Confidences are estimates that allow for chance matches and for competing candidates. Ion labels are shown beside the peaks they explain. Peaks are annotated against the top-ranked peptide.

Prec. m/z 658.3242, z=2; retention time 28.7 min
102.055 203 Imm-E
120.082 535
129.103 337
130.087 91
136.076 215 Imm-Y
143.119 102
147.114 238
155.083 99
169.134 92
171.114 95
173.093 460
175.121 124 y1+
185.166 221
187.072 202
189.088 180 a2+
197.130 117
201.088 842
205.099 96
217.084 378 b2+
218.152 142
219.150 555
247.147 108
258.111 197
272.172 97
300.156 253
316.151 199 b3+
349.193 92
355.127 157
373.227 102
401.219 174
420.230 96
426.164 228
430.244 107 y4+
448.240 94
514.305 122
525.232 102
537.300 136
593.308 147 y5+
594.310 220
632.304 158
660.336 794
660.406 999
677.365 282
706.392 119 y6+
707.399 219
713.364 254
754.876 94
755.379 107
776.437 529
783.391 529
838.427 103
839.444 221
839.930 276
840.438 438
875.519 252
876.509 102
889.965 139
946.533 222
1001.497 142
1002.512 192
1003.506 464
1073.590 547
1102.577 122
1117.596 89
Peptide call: SEVYMLYSPAR
ID confidence: very likely
Close rivals: -
Modified residues: none | Elemental formula: C59H90N14O18S | Calculated mass: 1314.6278 Da | Explained intensity: 11% | Bonds covered: 6 of 10 | Neutral mass: 1314.634 Da

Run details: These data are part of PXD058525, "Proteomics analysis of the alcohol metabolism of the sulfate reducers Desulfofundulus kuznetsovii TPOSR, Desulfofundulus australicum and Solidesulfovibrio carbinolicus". Sample details: material: cells; genotype: wild type; treatment: electron donor: methanol; dose: 20 mM; medium: sulfate basal medium with cobalt and vitamin B12; time: mid-exponential phase. The protein sample was treated with trypsin for digestion. The spectra come from Orbitrap Exploris 480, and fragmentation was by HCD.